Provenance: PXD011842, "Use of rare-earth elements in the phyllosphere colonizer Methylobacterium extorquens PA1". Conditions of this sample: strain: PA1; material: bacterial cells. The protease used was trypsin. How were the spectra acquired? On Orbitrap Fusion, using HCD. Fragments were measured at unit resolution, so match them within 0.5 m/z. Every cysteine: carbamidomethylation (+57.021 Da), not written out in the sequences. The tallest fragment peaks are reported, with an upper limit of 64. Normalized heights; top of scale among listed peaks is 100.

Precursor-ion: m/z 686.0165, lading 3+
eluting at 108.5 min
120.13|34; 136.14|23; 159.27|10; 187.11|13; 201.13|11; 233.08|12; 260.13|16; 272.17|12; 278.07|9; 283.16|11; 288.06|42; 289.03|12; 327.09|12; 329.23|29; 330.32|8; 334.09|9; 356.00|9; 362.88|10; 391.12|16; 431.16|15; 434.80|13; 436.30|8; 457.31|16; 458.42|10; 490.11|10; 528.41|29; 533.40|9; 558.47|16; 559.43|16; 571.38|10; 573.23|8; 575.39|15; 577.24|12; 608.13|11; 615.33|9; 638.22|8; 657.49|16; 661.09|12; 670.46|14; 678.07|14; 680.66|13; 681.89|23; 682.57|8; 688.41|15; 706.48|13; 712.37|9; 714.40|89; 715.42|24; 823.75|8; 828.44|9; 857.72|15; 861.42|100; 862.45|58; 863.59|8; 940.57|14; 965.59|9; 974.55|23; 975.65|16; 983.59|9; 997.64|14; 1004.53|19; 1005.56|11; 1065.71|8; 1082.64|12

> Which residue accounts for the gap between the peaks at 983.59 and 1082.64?
The match is valine (V): gap 99.05, residue mass 99.07.

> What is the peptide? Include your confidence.
TWFASIYNVLFGEAQGPR
Confidence in the match: 99%
Next best: none

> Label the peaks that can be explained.
861.42 is y8; 714.40 is y7; 862.45 is y8 M+1; 288.06 is b2; 120.13 is immonium F; 528.41 is y5; 329.23 is y3; 715.42 is y7 M+1; 974.55 is y9; 136.14 is immonium Y; 260.13 is a2; 457.31 is y4; 975.65 is y9 M+1; 657.49 is y6; 688.41 is b6-H2O; 706.48 is b6; 1082.64 is b9; 272.17 is y2; 159.27 is immonium W; 983.59 is b8

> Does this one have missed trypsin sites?
None.

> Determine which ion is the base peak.
Ion: y8. m/z: 861.42. Corresponds to the last 8 residues (FGEAQGPR), charge 1+.

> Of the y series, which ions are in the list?
y2, y3, y4, y5, y6, y7, y8 and y9.